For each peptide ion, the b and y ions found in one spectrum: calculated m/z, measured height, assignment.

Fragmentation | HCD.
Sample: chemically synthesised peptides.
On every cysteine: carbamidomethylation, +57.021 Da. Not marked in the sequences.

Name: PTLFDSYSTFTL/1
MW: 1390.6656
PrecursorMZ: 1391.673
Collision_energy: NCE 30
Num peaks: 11
199.108 35 b(2)
233.150 3 y(2)
312.192 52 b(3)
380.218 3 y(3)
459.260 31 b(4)
574.287 100 b(5)
661.319 37 b(6)
824.383 24 b(7)
911.415 14 b(8)
1012.462 7 b(9)
1260.578 4 b(11)

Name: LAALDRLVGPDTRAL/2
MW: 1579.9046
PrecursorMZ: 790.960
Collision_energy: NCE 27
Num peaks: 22
132.102 1 y(1)
185.128 2 b(2)
203.139 1 y(2)
256.166 3 b(3)
359.240 2 y(3)
460.288 100 y(4)
549.325 30 y(10)(2+)
606.838 1 y(11)(2+)
663.380 1 y(12)(2+)
672.367 2 y(6)
689.894 10 b(13)(2+)
698.899 1 y(13)(2+)
725.412 10 b(14)(2+)
729.389 7 y(7)
734.418 21 y(14)(2+)
753.462 3 b(7)
828.457 3 y(8)
852.530 7 b(8)
909.552 2 b(9)
941.541 3 y(9)
1121.631 66 b(11)
1222.679 1 b(12)

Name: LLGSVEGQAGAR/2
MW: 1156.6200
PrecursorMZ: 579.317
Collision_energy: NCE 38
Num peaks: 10
175.119 54 y(1)
227.175 59 b(2)
284.197 9 b(3)
303.178 9 y(3)
502.273 8 y(5)
559.295 54 y(6)
688.337 47 y(7)
787.406 29 y(8)
874.438 16 y(9)
931.459 100 y(10)

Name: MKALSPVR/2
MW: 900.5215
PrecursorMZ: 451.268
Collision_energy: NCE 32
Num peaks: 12
175.119 17 y(1)
260.143 12 b(2)
274.187 1 y(2)
331.180 7 b(3)
371.240 7 y(3)
385.748 16 y(7)(2+)
444.264 1 b(4)
458.272 19 y(4)
531.296 1 b(5)
571.356 27 y(5)
642.393 100 y(6)
770.488 12 y(7)

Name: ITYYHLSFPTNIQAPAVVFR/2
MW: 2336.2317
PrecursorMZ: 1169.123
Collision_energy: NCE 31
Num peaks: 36
175.119 8 y(1)
215.139 3 b(2)
322.187 6 y(2)
378.202 6 b(3)
421.256 9 y(3)
520.324 3 y(4)
541.266 4 b(4)
591.361 1 y(5)
656.872 1 y(12)(2+)
678.325 48 b(5)
688.414 24 y(6)
730.406 1 y(13)(2+)
759.451 12 y(7)
791.409 37 b(6)
825.420 1 b(14)(2+)
878.441 19 b(7)
887.510 14 y(8)
898.994 17 y(16)(2+)
980.526 5 y(17)(2+)
1000.594 8 y(9)
1025.509 13 b(8)
1062.057 2 y(18)(2+)
1114.637 5 y(10)
1122.562 1 b(9)
1215.684 5 y(11)
1223.609 1 b(10)
1312.737 100 y(12)
1337.652 2 b(11)
1450.737 2 b(12)
1459.806 27 y(13)
1546.838 60 y(14)
1578.795 2 b(13)
1649.832 3 b(14)
1659.922 27 y(15)
1796.981 7 y(16)
1916.990 1 b(17)

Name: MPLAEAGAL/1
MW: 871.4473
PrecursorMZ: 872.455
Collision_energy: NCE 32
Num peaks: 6
229.101 24 b(2)
342.185 100 b(3)
413.222 57 b(4)
542.264 53 b(5)
613.301 30 b(6)
670.323 20 b(7)

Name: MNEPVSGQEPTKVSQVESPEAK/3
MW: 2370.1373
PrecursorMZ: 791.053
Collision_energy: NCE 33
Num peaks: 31
147.113 6 y(1)
218.150 24 y(2)
246.091 90 b(2)
347.193 2 y(3)
375.133 38 b(3)
444.245 44 y(4)
472.186 2 b(4)
531.277 29 y(5)
571.254 3 b(5)
601.325 3 y(11)(2+)
658.286 1 b(6)
660.320 20 y(6)
700.375 21 y(13)(2+)
715.308 1 b(7)
759.388 15 y(7)
764.896 4 y(14)(2+)
828.926 4 y(15)(2+)
857.436 27 y(16)(2+)
887.447 7 y(8)
900.952 63 y(17)(2+)
950.487 20 y(18)(2+)
974.479 31 y(9)
999.013 100 y(19)(2+)
1063.534 12 y(20)(2+)
1073.547 13 y(10)
1120.556 5 y(21)(2+)
1201.642 3 y(11)
1302.690 3 y(12)
1399.743 25 y(13)
1528.785 4 y(14)
1713.865 2 y(16)

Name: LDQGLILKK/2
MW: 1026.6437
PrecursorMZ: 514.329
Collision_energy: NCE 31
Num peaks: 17
147.113 37 y(1)
229.118 56 b(2)
275.208 40 y(2)
307.734 1 y(5)(2+)
357.177 12 b(3)
388.292 38 y(3)
400.274 47 y(7)(2+)
414.198 21 b(4)
457.787 49 y(8)(2+)
501.376 32 y(4)
527.282 21 b(5)
614.460 16 y(5)
640.366 14 b(6)
671.481 98 y(6)
753.451 4 b(7)
799.540 62 y(7)
914.567 100 y(8)

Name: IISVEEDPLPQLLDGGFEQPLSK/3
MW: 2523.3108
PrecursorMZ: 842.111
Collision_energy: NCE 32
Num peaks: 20
147.113 10 y(1)
227.175 35 b(2)
234.145 29 y(2)
314.207 12 b(3)
444.282 100 y(4)
542.318 6 b(5)
572.340 9 y(5)
701.383 16 y(6)
764.904 22 y(14)(2+)
786.388 32 b(7)
848.451 12 y(7)
883.441 20 b(8)
905.473 20 y(8)
962.494 49 y(9)
996.525 38 b(9)
1077.521 70 y(10)
1190.605 26 y(11)
1221.636 8 b(11)
1303.689 15 y(12)
1528.801 16 y(14)

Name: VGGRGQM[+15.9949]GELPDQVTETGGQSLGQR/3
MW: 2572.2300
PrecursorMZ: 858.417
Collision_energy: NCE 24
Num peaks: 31
175.119 6 y(1)
303.178 4 y(2)
360.199 36 y(3)
444.703 6 b(9)(2+)
452.236 6 y(9)(2+)
473.283 8 y(4)
501.245 11 b(10)(2+)
516.757 4 y(10)(2+)
560.315 30 y(5)
567.281 3 y(11)(2+)
607.285 6 b(12)(2+)
671.314 17 b(13)(2+)
688.374 8 y(6)
720.849 37 b(14)(2+)
745.395 32 y(7)
771.372 28 b(15)(2+)
786.884 7 y(15)(2+)
802.417 76 y(8)
835.894 15 b(16)(2+)
886.418 13 b(17)(2+)
888.399 4 b(9)
903.464 83 y(9)
914.928 5 b(18)(2+)
1001.483 11 b(10)
1007.468 6 b(20)(2+)
1032.507 100 y(10)
1050.984 5 b(21)(2+)
1098.536 4 b(11)
1133.555 9 y(11)
1213.563 4 b(12)
1440.690 6 b(14)

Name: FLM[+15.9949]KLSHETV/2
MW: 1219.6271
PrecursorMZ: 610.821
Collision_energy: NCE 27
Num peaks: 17
118.086 1 y(1)
219.134 4 y(2)
261.160 4 b(2)
325.191 100 b(5)(2+)
437.236 2 b(7)(2+)
480.745 6 y(8)(2+)
485.235 2 y(4)
501.758 10 b(8)(2+)
537.287 4 y(9)(2+)
552.281 8 b(9)(2+)
572.267 2 y(5)
649.374 2 b(5)
736.406 2 b(6)
813.446 4 y(7)
873.465 2 b(7)
960.482 5 y(8)
1002.508 3 b(8)